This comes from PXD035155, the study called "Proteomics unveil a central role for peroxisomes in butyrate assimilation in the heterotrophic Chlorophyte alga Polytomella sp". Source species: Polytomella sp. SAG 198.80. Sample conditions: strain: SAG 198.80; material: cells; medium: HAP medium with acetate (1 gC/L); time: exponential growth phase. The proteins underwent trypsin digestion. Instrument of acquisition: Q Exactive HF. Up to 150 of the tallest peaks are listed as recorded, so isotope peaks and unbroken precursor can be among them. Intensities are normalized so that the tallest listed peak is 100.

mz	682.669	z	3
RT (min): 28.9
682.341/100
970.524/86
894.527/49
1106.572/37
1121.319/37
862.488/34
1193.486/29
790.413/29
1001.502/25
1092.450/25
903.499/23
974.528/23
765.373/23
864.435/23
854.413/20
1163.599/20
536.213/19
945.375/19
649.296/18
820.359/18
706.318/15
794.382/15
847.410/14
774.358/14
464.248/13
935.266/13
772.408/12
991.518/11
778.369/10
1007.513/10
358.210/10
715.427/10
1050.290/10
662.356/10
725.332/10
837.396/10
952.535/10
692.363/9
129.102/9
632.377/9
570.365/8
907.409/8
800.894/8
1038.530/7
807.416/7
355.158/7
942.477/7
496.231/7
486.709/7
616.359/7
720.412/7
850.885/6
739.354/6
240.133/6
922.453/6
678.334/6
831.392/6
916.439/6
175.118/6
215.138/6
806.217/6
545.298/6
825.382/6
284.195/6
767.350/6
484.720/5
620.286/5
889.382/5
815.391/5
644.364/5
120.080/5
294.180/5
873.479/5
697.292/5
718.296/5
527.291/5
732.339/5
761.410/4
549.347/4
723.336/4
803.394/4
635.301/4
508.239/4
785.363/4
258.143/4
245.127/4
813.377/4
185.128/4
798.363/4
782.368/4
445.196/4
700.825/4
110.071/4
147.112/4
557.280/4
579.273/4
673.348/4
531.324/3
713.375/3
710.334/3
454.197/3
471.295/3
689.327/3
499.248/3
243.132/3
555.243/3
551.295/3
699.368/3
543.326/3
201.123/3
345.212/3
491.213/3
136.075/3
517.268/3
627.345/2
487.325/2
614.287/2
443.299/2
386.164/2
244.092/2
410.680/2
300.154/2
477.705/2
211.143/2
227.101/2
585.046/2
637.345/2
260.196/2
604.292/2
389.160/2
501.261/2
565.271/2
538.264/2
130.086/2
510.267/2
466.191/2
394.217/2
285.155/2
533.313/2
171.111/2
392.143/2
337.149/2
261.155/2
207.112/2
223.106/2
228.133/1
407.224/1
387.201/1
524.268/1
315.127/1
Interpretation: LTPEQAEYIHVSVDGPYK
Certainty: 90%
PTMs: none
Chemical formula: C93H140N22O30
Monoisotopic mass: 2045.0106 Da
From protein: Adenosylhomocysteinase (PPAR00522_LOCUS1099, A0A7S0UR49)
Order not shown by the fragments: L1-T2, P3-E4, Q5-I9, S12-V13, P16-Y17
Ions assigned: y9 at 1001.502; y7 at 765.373; y8 at 864.435; y14-H2O^2 at 794.382; y8-NH3 at 847.410; y4 at 464.248; y1-H2O at 129.102; y16^2 at 916.439; b2 at 215.138; a3 at 284.195; b3-H2O at 294.180; y14^2 at 803.394; imm. H at 110.071; y1 at 147.112; y5 at 579.273; imm. Y at 136.075; y1-NH3 at 130.086; y3 at 407.224